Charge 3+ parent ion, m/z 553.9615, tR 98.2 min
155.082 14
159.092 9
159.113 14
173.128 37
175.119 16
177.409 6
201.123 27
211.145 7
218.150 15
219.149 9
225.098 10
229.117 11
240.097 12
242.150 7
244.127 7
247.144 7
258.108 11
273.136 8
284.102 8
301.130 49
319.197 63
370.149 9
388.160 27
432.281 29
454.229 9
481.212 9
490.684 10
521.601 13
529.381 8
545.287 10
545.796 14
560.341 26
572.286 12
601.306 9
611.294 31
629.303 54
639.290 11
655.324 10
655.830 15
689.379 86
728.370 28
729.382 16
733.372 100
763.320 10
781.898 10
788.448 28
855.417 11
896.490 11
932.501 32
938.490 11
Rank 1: YHSIAGVGSVEQITAK
Certainty: 0.99
Modifications: none
Molecular formula: C73H118N20O24
Theoretical neutral mass: 1658.8628 Da
Error: -0.1 ppm
Bonds covered: 11 of 15
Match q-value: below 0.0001
Protein: Adenylate kinase (adk, Q9HXV4)
Location: 194-209
Precursor neutral mass: 1658.863 Da
Order not fixed by the main ion series: Y1-H2, I4-A5, G8-S9, A15-K16
Labelled peaks:
218.150	y2
319.197	y3
432.281	y4
560.341	y5
689.379	y6
788.448	y7
932.501	y9
301.130	b2
388.160	b3
572.286	b5
629.303	b6
728.370	b7
201.123	y2-NH3
370.149	b3-H2O
611.294	b6-H2O
273.136	a2
601.306	a6
225.098	int HS
229.117	int VE
240.097	int EQ-H2O
242.150	int QI
244.127	int VGS
258.108	int EQ

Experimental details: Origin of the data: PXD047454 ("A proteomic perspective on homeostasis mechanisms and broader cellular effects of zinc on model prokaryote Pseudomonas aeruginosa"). The sample was prepared from Pseudomonas aeruginosa PAO1. Sample conditions: material: cells; medium: M9 minimal medium; time: 16 h (mid-log phase). Digestion protease: trypsin. These spectra were measured on Q Exactive.